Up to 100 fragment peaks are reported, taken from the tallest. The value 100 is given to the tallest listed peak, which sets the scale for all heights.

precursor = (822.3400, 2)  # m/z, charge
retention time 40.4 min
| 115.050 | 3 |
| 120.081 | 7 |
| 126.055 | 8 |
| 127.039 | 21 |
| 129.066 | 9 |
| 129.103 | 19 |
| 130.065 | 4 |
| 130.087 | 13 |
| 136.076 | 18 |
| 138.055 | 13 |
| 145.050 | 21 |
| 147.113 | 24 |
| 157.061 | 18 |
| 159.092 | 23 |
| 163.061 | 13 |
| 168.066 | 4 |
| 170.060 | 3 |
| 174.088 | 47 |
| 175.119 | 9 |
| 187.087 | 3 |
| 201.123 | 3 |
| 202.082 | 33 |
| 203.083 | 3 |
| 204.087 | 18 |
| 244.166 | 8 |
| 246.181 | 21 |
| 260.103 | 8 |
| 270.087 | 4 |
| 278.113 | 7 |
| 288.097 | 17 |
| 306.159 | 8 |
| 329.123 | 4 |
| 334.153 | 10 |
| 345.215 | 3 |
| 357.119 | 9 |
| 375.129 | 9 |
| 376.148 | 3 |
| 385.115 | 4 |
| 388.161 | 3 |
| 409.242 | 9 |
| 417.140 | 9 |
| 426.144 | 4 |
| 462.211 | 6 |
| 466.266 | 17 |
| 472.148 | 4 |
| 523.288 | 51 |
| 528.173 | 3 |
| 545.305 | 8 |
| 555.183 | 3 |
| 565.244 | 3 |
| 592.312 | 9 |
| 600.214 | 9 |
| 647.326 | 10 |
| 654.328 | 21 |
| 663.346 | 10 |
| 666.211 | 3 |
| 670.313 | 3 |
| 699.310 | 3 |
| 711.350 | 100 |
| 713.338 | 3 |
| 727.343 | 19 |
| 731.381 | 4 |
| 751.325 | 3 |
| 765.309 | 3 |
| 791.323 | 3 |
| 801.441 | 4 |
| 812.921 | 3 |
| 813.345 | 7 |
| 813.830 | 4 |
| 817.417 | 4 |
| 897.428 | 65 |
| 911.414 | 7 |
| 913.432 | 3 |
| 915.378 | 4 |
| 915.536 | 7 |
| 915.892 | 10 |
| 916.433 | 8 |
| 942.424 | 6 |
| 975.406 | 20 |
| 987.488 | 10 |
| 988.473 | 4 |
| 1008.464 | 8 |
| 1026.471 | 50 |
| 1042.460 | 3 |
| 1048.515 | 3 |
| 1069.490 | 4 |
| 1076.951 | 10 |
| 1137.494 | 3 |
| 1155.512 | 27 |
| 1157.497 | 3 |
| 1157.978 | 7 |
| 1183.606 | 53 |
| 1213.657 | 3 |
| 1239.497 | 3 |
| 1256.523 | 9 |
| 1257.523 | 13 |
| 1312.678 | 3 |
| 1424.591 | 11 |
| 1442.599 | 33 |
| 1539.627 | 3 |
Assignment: (carb)-N(deam)SWGEEWGMGGYVK - 99%
Precursor mass error: -4.1 ppm; Cleavages seen: 10 of 13; Protein match: Procathepsin L (CTSL, P07711); Residues: 300-313; Organism: Homo sapiens; Residues the ladder does not order: N1-G4
What each peak is:
m/z 147.113: y1
m/z 246.181: y2
m/z 409.242: y3
m/z 466.266: y4
m/z 523.288: y5
m/z 654.328: y6
m/z 711.350: y7
m/z 897.428: y8
m/z 1026.471: y9
m/z 1155.512: y10
m/z 129.103: y1-H2O
m/z 130.087: y1-NH3
m/z 1008.464: y9-H2O
m/z 1137.494: y10-H2O
m/z 472.148: b4-NH3
m/z 813.345: precursor-H2O++
m/z 813.830: precursor-NH3++
m/z 278.113: internal GGY
m/z 136.076: imm. Y
m/z 159.092: imm. W

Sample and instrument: Source organism: Homo sapiens. Proteins were cut into peptides with trypsin. Fragmentation was done with HCD.